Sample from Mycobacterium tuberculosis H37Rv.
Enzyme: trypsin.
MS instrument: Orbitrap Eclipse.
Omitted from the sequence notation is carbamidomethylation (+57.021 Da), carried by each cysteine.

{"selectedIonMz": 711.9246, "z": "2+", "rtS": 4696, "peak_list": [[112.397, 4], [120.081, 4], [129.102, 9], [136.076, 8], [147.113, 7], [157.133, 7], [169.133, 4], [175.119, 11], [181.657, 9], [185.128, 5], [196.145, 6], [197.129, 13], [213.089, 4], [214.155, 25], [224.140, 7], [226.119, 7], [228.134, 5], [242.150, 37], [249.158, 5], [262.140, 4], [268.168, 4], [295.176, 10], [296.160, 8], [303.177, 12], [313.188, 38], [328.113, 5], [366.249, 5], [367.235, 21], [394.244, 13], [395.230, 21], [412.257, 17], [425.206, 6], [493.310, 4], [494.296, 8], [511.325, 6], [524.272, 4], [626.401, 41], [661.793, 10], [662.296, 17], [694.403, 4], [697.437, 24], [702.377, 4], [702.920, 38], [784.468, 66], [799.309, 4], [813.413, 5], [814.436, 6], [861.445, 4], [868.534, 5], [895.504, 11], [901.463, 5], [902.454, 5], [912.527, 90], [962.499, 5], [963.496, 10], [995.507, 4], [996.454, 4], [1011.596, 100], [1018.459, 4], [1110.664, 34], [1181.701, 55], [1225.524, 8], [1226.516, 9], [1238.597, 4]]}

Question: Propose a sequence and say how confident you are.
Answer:
* QLAVVQSAPLIQR (0.99)

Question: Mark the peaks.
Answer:
1011.596 → y9
912.527 → y8
784.468 → y7
1181.701 → y11
626.401 → y5
313.188 → b3
702.920 → p-H2O 2+
242.150 → b2
1110.664 → y10
214.155 → a2
697.437 → y6
395.230 → b4-NH3
412.257 → b4
394.244 → b4-H2O
303.177 → y2
175.119 → y1
895.504 → y8-NH3
295.176 → b3-H2O
296.160 → b3-NH3
494.296 → b5-NH3
157.133 → int. LA-CO
224.140 → b2-H2O
511.325 → b5
228.134 → int. VQ
185.128 → int. LA
493.310 → b5-H2O